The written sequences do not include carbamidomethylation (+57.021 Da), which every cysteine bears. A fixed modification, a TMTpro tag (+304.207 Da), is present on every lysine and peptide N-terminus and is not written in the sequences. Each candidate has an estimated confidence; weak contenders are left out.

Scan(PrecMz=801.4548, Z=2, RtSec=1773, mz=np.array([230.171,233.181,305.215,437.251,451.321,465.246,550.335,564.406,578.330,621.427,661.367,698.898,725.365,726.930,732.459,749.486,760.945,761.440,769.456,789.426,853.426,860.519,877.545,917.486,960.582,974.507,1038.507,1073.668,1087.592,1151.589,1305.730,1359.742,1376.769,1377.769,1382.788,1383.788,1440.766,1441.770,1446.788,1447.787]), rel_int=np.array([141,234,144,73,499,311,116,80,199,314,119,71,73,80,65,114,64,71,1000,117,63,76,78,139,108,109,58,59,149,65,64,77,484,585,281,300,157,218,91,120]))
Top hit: CLM(ox)QQGIK
Confidence: 99%
Also possible: -
Modifications: oxidation on M3
Elemental formula: C56[13C]14H122N14[15N]4O19S2
Calculated monoisotopic mass: 1600.8926 Da
Precursor mass error: +1.5 ppm
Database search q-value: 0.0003
Protein: Fermitin family homolog 3 (FERMT3, Q86UX7)
Protein positions: 235-242
Protein's organism: Homo sapiens
Residues whose order the peaks leave open: none
Peak identities:
305.22 → cleaved tag
437.25 → a1
451.32 → y1
465.25 → b1
550.34 → a2
564.41 → y2
578.33 → b2
621.43 → y3
661.37 → b3-CH4SO
725.37 → b3
732.46 → y4-NH3
749.49 → y4
769.46 → prec-CH4SO(2+)
789.43 → b4-CH4SO
853.43 → b4
860.52 → y5-NH3
877.55 → y5
917.49 → b5-CH4SO
960.58 → y6-CH4SO
974.51 → b6-CH4SO
1038.51 → b6
1073.67 → y7-CH4SO
1087.59 → b7-CH4SO
1151.59 → b7

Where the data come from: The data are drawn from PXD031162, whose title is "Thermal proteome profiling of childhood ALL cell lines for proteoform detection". Sample species: Homo sapiens. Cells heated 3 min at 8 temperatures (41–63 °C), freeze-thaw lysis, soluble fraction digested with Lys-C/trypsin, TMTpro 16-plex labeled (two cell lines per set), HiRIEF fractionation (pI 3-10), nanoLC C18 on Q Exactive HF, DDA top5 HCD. Conditions of this sample: material: cells; health: childhood B cell precursor acute lymphoblastic leukemia; extract: soluble protein after heat treatment; fraction: 57. Protein digestion was performed with trypsin. Acquired on Q Exactive HF with HCD.